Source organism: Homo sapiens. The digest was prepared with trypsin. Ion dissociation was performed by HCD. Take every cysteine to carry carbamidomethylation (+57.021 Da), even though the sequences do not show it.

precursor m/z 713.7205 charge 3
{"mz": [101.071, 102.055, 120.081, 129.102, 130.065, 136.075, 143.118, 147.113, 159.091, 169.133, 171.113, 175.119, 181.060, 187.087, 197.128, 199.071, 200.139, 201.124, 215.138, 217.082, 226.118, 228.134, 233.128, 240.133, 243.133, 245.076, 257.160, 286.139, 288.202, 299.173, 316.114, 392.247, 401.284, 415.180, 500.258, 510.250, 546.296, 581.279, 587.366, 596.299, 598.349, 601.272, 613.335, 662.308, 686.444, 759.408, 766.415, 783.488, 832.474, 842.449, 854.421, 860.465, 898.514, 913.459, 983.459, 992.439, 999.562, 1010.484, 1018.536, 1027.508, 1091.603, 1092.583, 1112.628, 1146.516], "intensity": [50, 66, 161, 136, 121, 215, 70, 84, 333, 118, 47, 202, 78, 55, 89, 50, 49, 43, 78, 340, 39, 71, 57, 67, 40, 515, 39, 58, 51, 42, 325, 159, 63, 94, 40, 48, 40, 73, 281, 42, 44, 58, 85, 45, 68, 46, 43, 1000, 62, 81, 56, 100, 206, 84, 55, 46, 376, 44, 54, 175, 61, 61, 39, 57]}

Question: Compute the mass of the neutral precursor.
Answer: 2138.140 Da, where the mass equals 3 times (m/z − 1.00728).

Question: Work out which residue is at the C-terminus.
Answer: Arginine [R].

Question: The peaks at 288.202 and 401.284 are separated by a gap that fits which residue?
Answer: Taking the difference yields 113.082, in agreement with leucine or isoleucine (L/I), residue mass 113.084.

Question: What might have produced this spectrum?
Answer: DEAVQKLENITDPVWLLR
Match confidence: high
Could also be: none in contention

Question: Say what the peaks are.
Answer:
immonium Q: 101.071
immonium E: 102.055
internal-AV-CO: 143.118
immonium W: 159.091
internal-PV-CO: 169.133
internal-AV: 171.113
y1: 175.119
internal-PV: 197.128
internal-VQ-CO: 200.139
internal-IT: 215.138
a2: 217.082
internal-VQ: 228.134
internal-LE: 243.133
b2: 245.076
internal-QK: 257.160
y2: 288.202
internal-AVQ: 299.173
b3: 316.114
y6^2: 392.247
y3: 401.284
b4: 415.180
y4: 587.366
b7-H2O: 766.415
y6: 783.488
y7: 898.514
b8: 913.459
y8: 999.562
b9-NH3: 1010.484
b9: 1027.508

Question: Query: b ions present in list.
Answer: b2, b3, b4, b8 and b9.